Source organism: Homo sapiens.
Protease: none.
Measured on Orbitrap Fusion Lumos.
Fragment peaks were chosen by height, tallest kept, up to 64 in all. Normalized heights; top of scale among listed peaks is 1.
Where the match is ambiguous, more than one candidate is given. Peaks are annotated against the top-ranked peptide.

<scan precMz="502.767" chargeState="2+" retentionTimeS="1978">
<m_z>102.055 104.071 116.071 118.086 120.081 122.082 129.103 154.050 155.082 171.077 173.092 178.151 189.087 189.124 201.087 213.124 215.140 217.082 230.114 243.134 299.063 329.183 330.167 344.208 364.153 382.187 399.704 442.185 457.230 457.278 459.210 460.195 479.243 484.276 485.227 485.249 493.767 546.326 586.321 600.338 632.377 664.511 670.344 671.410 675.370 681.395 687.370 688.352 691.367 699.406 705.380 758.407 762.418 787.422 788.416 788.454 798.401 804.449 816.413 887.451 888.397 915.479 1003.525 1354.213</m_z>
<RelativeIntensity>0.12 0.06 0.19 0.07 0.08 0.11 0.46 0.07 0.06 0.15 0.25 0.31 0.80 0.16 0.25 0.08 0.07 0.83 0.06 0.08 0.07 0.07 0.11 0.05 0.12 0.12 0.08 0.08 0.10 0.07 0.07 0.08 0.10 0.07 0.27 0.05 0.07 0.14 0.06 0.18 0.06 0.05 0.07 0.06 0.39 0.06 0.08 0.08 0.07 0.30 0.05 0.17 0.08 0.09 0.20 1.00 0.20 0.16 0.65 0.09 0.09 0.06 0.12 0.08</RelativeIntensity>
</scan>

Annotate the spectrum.
* 189.124 = y2 +VA
* 546.326 = y5 +KTQ
* 675.370 = y6 +E
* 788.454 = y7 +L
* 217.082 = b2 +SE
* 330.167 = b3 +L
* 459.210 = b4 +E
* 688.352 = b6 +KT
* 816.413 = b7 +Q
* 915.479 = b8 +V
* 329.183 = y6-18^2
* 670.344 = b6-18
* 798.401 = b7-18
* 399.704 = b7-18^2
* 189.087 = a2
* 788.416 = a7
* 493.767 = precursor-18^2
* 215.140 = int EL-28
* 230.114 = int TQ
* 243.134 = int EL
* 457.278 = int KTQV
* 102.055 = immonium E

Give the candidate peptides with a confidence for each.
SELEKTQVA (0.99)

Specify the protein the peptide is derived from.
Centriolin (CNTRL, Q7Z7A1), residues 1724 to 1732.